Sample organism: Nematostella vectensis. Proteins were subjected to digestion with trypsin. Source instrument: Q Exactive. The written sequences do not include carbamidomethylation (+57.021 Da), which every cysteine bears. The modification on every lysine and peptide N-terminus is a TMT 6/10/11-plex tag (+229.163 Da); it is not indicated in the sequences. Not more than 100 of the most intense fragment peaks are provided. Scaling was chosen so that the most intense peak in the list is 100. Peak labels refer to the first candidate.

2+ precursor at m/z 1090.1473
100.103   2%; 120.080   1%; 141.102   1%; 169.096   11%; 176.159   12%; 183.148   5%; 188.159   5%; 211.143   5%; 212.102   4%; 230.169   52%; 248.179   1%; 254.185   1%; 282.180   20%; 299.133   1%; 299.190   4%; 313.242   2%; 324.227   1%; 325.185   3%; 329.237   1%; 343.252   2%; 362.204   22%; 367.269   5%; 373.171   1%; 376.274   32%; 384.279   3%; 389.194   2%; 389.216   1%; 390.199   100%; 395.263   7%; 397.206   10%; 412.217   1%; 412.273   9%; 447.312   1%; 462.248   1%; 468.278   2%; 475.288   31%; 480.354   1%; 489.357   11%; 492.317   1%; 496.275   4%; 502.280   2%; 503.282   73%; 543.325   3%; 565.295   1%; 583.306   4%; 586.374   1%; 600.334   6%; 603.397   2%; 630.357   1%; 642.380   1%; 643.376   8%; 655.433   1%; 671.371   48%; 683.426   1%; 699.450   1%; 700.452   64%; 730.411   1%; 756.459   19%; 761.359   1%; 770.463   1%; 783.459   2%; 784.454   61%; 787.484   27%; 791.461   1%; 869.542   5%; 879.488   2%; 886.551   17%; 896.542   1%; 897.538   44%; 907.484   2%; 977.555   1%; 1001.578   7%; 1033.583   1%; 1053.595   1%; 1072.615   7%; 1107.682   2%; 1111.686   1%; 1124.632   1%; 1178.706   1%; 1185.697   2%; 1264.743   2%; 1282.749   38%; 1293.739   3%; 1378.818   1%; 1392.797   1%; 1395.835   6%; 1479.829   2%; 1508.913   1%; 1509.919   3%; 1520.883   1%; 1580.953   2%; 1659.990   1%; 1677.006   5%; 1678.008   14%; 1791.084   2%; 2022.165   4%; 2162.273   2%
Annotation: 376.274: y1 +K, 489.357: y2 +L, 603.397: y3 +N, 700.452: y4 +P, 787.484: y5 +S, 886.551: y6 +V, 1001.578: y7 +D, 1072.615: y8 +A, 1185.697: y9 +L, 1282.749: y10 +P, 1395.835: y11 +I, 1508.913: y12 +I, 1677.006: y14 +PA, 390.199: b1 +C, 503.282: b2 +L, 600.334: b3 +P, 671.371: b4 +A, 784.454: b5 +I, 897.538: b6 +I, 1107.682: b8 +PL, 1178.706: b9 +A, 1293.739: b10 +D, 1392.797: b11 +V, 1479.829: b12 +S, 586.374: y3-NH3, 683.426: y4-NH3, 770.463: y5-NH3, 1264.743: y10-H2O, 1378.818: y11-NH3, 1659.990: y14-NH3, 362.204: a1, 475.288: a2, 643.376: a4, 756.459: a5, 869.542: a6, 141.102: internal PA-CO, 169.096: internal PA, 183.148: internal LP-CO, 211.143: internal LP, 212.102: internal PN, 282.180: internal LPA, 299.133: internal SPN, 324.227: internal IIP, 325.185: internal PNL, 373.171: internal ADVS, 395.263: internal LPAI, 397.206: internal PLAD, 412.217: internal SPNL, 492.317: internal PAIIP, 496.275: internal PLADV, 583.306: internal PLADVS, 230.169: tag ion
Top hit: CLPAIIPLADVSPNLK
Confidence in the match: very strong, 99%
Calculated monoisotopic mass: 2178.2852 Da; Bond coverage: 15 of 15; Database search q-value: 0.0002; Protein match: Pteridine reductase (NEMVEDRAFT_v1g203195, A7RWI1); Residues: 212-227; Species: Nematostella vectensis; Stretches of unproven order: none